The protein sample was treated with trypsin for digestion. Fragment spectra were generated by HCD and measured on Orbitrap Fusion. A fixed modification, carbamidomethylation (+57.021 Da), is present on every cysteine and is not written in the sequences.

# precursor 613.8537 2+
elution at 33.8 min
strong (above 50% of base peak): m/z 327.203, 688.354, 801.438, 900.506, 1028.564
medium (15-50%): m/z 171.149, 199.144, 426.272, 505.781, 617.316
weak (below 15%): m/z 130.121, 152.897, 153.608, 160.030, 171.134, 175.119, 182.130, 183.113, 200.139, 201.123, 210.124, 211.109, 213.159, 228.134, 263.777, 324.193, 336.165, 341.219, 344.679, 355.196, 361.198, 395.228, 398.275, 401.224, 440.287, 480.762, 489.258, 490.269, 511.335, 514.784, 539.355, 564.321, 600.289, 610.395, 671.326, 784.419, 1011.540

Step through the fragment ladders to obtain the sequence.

Precursor record: m/z 613.8537 | charge 2+ | neutral mass 1225.693 Da.

y ions in order from the C-terminus, measured from water plus a proton (19.018):
y1 175.119: +156.101 = R
y2 361.198: +186.079 = W
y3 489.258: +128.060 = Q
y4 617.316: +128.058 = Q
y5 688.354: +71.038 = A
y6 801.438: +113.084 = L/I
y7 900.506: +99.068 = V
y8 1028.564: +128.058 = Q
Last y -> MH+ (whole peptide): 198.14 = maybe V + V

b series (read from the N-terminus; start 1.007, a proton):
b2 199.144: +198.137 = maybe V + V
b3 327.203: +128.059 = Q
b4 426.272: +99.069 = V
b5 539.355: +113.083 = L/I
b6 610.395: +71.040 = A

What the steps support is [198.137 Da]QVLAQQWR; they leave the rest open. Mass does not tell L from I, so L stands for either.

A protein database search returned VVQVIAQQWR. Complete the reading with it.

Gap 198.137 -> VV (198.137)
Calculated mass 1225.693 Da; observed 1225.693 Da.

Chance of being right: 99%
Fragment matches: 171.149 a2, 175.119 y1, 199.144 b2, 200.139 VQ-CO internal, 213.159 VI internal, 228.134 VQ internal, 327.203 b3, 336.165 y5-NH3++, 341.219 QVI internal, 344.679 y5++, 361.198 y2, 398.275 a4, 401.224 y6++, 426.272 b4, 440.287 VQVI internal, 489.258 y3, 514.784 y8++, 539.355 b5, 564.321 y9++, 600.289 y4-NH3, 610.395 b6, 617.316 y4, 671.326 y5-NH3, 688.354 y5, 784.419 y6-NH3, 801.438 y6, 900.506 y7, 1011.540 y8-NH3, 1028.564 y8